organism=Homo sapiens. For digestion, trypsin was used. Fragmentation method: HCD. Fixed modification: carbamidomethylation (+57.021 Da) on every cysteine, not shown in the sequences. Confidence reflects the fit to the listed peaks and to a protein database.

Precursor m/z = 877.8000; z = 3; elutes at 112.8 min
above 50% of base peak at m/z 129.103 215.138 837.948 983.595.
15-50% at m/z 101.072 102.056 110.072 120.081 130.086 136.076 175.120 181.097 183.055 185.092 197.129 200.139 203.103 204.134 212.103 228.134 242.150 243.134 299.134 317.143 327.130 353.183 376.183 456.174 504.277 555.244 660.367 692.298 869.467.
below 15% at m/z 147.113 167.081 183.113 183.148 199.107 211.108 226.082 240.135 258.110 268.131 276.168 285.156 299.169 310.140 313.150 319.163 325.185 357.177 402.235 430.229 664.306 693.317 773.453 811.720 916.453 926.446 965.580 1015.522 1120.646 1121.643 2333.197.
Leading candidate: TTNIELQGVPNDEVHPLLGVKGDGK isolated at M+1
Confidence in the match: fairly confident
Share of listed intensity explained: 55%
Protein: Retinoblastoma-binding protein 5 (RBBP5, Q15291)
Protein's organism: Homo sapiens
Neutral mass: 2630.378 Da (M+1 peak)
Order not shown by the fragments: E5-V9, P10-V14, P16-L17, G19-V20
Peak labels:
129.103  y1-H2O+
983.595  y10+
837.948  y16++
660.367  y7+
110.072  immonium H
317.143  b3+
327.130  internal PND
692.298  internal PNDEVH
101.072  immonium Q
185.092  b2-H2O+
504.277  y5+
204.134  y2+
102.056  immonium E
130.086  y1-NH3+
203.103  b2+
456.174  internal PNDE
299.134  b3-H2O+
376.183  y4+
555.244  internal PNDEV
402.235  a4+
357.177  internal NIE
1121.643  y11+ 13C
147.113  y1+
319.163  y3+
1120.646  y11+
299.169  internal LQG
430.229  b4+
965.580  y10-H2O+
285.156  internal QGV
773.453  y8+